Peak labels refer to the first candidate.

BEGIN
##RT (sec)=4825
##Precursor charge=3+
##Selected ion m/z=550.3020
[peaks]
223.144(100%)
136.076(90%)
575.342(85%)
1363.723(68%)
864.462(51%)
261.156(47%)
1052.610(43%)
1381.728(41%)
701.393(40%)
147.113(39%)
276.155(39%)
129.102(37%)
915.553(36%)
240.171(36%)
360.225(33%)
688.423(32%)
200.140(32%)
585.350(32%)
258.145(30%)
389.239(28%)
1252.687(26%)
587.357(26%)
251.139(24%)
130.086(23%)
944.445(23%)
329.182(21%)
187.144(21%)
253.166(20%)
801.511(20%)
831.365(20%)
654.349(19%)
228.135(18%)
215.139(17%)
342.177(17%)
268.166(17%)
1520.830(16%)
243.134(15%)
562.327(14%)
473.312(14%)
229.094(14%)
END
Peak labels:
m/z 147.113: y1
m/z 276.155: y2
m/z 389.239: y3
m/z 575.342: y5
m/z 688.423: y6
m/z 801.511: y7
m/z 915.553: y8
m/z 1052.610: y9
m/z 562.327: y10(2+)
m/z 1252.687: y11
m/z 1381.728: y12
m/z 268.166: b2
m/z 129.102: y1-18
m/z 130.086: y1-17
m/z 258.145: y2-18
m/z 1363.723: y12-18
m/z 251.139: b2-17
m/z 831.365: b7-17
m/z 944.445: b8-17
m/z 240.171: a2
m/z 200.140: int(NL-28)
m/z 215.139: int(LE-28)
m/z 228.135: int(NL)
m/z 243.134: int(LE)
Peptide call: [Delta:H(2)C(2)]-QLEEAHNLISVLEK
Match confidence: moderate, 70%
Neutral mass: 1647.884 Da

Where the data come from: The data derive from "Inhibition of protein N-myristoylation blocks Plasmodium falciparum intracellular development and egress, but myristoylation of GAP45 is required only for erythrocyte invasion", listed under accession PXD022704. Material from Plasmodium falciparum 3D7 was analysed. Experimental condition: strain: 3D7; material: schizont-stage parasites (saponin-lysed infected erythrocytes); treatment: vehicle (DMSO); time: 11 hours labelling, 34 to 45 hours post-invasion; medium: RPMI 1640 with Albumax II; extract: YnMyr-labelled proteins, neutravidin enriched. Peptides were produced with trypsin as the protease. Instrument = Q Exactive.